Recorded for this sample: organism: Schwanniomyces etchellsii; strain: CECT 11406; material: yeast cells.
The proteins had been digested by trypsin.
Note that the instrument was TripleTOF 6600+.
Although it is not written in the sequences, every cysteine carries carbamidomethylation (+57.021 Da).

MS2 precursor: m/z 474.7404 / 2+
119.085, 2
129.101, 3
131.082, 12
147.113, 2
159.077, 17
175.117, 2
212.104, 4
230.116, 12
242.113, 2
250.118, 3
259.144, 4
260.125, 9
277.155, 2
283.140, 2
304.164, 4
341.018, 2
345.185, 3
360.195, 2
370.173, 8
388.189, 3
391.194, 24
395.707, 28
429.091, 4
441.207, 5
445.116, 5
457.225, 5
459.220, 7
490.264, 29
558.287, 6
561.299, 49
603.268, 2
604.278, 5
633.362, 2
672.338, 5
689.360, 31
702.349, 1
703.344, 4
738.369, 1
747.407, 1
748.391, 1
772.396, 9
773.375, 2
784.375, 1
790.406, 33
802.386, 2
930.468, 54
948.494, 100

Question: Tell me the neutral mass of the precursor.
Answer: The value is 947.466 Da, the product of (m/z − 1.00728) and 2.

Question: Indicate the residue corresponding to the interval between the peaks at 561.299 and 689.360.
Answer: Gap 128.061: glutamine (Q), residue mass 128.059.

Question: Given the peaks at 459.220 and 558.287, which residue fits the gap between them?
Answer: The interval measures 99.067 and matches valine (V), residue mass 99.068.

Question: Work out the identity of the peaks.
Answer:
- a2+, 131.082
- b2+, 159.077
- y1+, 175.117
- internal TQ-H2O, 212.104
- internal TQ, 230.116
- b3-H2O+, 242.113
- b3+, 260.125
- y2+, 304.164
- y6++, 345.185
- b4-H2O+, 370.173
- y3+, 391.194
- y7++, 395.707
- b5-H2O+, 441.207
- b5+, 459.220
- y4+, 490.264
- b6+, 558.287
- y5+, 561.299
- y6-NH3+, 672.338
- y6+, 689.360
- y7-H2O+, 772.396
- y7-NH3+, 773.375
- y7+, 790.406

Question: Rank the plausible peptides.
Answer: SATQAVSER
Assignment confidence: almost certain, 99%

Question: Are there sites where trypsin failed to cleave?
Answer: None were missed.